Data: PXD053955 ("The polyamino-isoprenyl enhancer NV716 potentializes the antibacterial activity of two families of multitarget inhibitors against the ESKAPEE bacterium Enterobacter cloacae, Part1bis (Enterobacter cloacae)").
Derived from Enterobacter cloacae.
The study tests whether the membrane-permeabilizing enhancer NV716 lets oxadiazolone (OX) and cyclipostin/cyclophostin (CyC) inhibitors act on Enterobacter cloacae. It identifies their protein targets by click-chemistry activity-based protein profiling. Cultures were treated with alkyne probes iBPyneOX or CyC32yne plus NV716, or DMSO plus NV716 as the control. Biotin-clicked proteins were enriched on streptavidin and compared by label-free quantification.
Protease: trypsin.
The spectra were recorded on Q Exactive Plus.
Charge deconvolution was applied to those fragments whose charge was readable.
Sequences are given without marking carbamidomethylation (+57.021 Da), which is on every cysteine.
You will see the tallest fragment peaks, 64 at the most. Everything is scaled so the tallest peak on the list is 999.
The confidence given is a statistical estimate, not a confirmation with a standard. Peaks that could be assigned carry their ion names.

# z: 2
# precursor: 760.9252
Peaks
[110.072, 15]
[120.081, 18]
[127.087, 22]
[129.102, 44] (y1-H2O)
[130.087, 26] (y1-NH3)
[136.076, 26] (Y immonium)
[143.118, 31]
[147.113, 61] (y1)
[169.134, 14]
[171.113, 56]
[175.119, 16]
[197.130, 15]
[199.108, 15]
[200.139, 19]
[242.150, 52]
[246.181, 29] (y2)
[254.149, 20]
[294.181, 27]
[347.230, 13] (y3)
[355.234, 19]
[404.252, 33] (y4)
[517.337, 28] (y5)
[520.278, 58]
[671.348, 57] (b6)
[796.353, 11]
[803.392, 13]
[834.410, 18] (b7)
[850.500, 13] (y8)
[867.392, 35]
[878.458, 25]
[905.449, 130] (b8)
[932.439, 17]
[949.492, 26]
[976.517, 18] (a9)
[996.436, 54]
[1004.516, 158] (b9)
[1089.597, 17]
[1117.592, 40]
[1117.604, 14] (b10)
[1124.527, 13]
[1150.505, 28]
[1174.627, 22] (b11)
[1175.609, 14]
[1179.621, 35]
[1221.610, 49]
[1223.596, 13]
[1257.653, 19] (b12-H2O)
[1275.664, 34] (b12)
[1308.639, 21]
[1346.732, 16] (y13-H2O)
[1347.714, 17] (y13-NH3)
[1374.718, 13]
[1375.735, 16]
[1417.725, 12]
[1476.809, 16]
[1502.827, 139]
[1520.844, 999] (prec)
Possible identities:
1. RANITDYAVLGTVK 99%
Calculated monoisotopic mass: 1519.8358 Da
Intensity explained: 64%
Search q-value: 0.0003
From protein: Isoleucine--tRNA ligase (ileS, A0A7H8U9I7)
Location: 284-297
Precursor neutral mass: 1519.836 Da
Residues whose order the peaks leave open: R1-D6